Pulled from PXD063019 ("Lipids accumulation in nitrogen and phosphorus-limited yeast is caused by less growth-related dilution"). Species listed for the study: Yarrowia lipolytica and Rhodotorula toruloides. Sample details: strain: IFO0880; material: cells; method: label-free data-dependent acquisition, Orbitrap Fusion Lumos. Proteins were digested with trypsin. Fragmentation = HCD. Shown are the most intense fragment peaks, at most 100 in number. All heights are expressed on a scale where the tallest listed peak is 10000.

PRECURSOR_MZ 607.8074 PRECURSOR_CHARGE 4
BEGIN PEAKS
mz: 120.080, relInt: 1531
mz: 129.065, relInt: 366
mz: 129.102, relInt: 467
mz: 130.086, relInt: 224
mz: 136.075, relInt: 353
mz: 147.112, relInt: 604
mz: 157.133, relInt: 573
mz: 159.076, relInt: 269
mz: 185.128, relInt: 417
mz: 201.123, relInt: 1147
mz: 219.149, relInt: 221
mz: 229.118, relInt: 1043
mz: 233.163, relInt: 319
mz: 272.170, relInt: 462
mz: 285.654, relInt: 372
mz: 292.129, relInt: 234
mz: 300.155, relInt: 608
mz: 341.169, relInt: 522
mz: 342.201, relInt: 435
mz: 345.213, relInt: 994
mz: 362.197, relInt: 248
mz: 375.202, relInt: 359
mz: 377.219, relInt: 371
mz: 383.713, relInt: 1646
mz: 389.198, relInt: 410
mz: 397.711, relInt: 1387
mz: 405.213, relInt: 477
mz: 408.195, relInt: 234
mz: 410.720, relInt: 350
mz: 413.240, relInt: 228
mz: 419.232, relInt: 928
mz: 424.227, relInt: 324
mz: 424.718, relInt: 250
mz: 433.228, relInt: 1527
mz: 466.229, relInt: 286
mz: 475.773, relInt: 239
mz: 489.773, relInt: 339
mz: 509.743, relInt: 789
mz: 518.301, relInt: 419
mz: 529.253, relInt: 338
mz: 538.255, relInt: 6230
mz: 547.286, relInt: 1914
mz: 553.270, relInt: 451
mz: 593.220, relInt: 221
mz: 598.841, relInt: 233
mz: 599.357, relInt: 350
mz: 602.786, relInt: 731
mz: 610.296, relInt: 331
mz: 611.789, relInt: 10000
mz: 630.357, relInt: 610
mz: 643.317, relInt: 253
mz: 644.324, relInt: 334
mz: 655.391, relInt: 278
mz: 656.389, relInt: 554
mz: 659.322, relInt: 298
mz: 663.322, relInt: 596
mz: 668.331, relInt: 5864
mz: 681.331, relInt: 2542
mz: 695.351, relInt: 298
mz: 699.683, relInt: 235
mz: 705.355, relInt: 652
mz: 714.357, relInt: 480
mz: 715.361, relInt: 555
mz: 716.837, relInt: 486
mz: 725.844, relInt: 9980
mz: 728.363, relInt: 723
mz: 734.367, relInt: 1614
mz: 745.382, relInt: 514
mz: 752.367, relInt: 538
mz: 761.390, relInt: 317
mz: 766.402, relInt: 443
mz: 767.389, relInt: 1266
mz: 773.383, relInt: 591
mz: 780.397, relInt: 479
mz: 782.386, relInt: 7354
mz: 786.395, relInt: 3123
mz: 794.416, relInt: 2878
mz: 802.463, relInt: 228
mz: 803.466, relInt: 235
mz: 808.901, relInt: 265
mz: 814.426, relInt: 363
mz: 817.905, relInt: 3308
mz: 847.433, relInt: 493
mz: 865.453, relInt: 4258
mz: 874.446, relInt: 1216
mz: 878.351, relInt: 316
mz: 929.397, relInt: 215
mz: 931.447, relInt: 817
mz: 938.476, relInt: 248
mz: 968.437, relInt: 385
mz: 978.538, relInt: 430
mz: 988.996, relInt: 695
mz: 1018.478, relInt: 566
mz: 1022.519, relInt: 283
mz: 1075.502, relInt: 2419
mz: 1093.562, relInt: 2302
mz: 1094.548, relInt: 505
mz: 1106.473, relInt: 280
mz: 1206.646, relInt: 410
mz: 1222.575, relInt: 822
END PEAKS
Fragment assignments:
- 147.112: y1
- 345.213: y3
- 630.357: y5
- 745.382: y6
- 931.447: y8
- 466.229: y8^2
- 1018.478: y9
- 509.743: y9^2
- 1075.502: y10
- 538.255: y10^2
- 1222.575: y11
- 611.789: y11^2
- 408.195: y11^3
- 668.331: y12^2
- 725.844: y13^2
- 782.386: y14^2
- 817.905: y15^2
- 874.446: y16^2
- 938.476: y17^2
- 988.996: y18^2
- 705.355: y19^3
- 734.367: y20^3
- 767.389: y21^3
- 786.395: y22^3
- 129.065: b2
- 553.270: b6
- 681.331: b7
- 341.169: b7^2
- 794.416: b8
- 397.711: b8^2
- 865.453: b9
- 433.228: b9^2
- 978.538: b10
- 489.773: b10^2
- 1093.562: b11
- 547.286: b11^2
- 1206.646: b12
- 129.102: y1-18
- 130.086: y1-17
- 229.118: y4-17^2
- 728.363: y6-17
- 529.253: y10-18^2
- 602.786: y11-18^2
- 659.322: y12-18^2
- 716.837: y13-18^2
- 773.383: y14-18^2
- 808.901: y15-18^2
- 663.322: b7-18
- 389.198: b8-17^2
- 424.227: b9-18^2
- 424.718: b9-17^2
- 157.133: internal-LA-28
- 185.128: internal-LA
- 292.129: internal-FGS
- 300.155: internal-ALD
- 342.201: internal-LDL
- 405.213: internal-LFGS
- 413.240: internal-LALD
- 120.080: F immonium
Candidates:
  AGVSHTQLALDLFGSGEDREPTK (very strong, 99%)
PTMs: none
Precursor error: -1.0 ppm
Share of listed intensity explained: 84%
Bonds covered: 19 of 22
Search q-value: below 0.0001
Observed mass: 2427.200 Da
Specificity: one end was not made by the enzyme
Order taken from the database: G16-E17, R19-E20, P21-T22